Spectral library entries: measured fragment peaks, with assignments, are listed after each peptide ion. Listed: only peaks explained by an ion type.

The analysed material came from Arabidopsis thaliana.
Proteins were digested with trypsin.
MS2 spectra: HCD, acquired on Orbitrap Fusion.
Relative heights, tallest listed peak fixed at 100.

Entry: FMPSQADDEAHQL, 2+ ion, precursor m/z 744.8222
101.0705 11 imm Q
110.0710 18 imm H
120.0804 19 imm F
157.0968 23 int(PS-CO)
185.0920 24 int(PS)
242.1495 22 y2-H2O
243.1345 13 y2-NH3
251.1212 87 a2
260.1593 10 y2
266.1248 14 int(HQ)
279.1161 14 b2
295.1410 19 int(PSQ-H2O)
313.1518 17 int(PSQ)
384.1894 9 int(PSQA)
397.2198 32 y3
468.2562 17 y4
499.2135 9 int(PSQAD)
504.7243 9 y9-H2O++
596.7673 10 y11-H2O++
597.2618 9 y11-NH3++
605.7708 100 y11++
712.3266 24 y6
827.3541 29 y7
898.3888 51 y8
1008.4465 11 y9-H2O
1009.4219 18 y9-NH3
1026.4459 18 y9
1113.4806 45 y10
1192.5231 9 y11-H2O
1210.5320 64 y11
Confidence: very strong

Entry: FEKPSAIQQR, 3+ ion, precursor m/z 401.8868
86.0960 66 imm L/I
102.0546 8 imm E
120.0804 100 imm F
158.0923 11 y1-NH3
159.0761 17 int(SA)
175.1188 61 y1
249.1232 15 a2
256.1298 17 int(PSA)
286.1519 14 y2-NH3
303.1779 19 y2
384.2254 13 int(KPSA)
400.2255 10 y7++
413.2278 13 y3-H2O
414.2117 28 y3-NH3
431.2353 60 y3
544.3190 16 y4
660.3340 18 b6
702.3882 14 y6
799.4429 27 y7
Confidence: very strong